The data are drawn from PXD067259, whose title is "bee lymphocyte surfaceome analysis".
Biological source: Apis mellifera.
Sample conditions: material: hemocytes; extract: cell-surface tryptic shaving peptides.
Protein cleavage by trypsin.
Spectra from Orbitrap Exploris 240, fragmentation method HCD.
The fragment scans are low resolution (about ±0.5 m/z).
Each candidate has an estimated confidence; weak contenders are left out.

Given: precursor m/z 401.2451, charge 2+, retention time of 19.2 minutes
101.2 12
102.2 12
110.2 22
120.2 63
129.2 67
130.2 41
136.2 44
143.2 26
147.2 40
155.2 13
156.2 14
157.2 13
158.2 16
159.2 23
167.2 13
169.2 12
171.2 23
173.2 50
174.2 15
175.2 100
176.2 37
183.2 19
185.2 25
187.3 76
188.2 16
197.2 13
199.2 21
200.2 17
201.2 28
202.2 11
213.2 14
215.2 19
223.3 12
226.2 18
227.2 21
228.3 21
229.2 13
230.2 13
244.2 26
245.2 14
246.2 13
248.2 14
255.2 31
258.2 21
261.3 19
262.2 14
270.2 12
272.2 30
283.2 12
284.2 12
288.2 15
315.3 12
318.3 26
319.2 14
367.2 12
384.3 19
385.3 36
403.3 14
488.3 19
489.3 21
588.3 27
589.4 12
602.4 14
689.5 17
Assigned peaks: 147.2 is y1, 261.3 is y2, 318.3 is y3, 488.3 is y5, 201.2 is b2, 129.2 is y1-H2O, 183.2 is b2-H2O, 173.2 is a2
Likeliest peptide: LSLGLGNK
Reliability: 90%
Modifications: none
Precursor mass error: +0.1 ppm
Matched intensity: 18%
Bonds covered: 5 of 7
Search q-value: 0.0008
Observed mass: 800.476 Da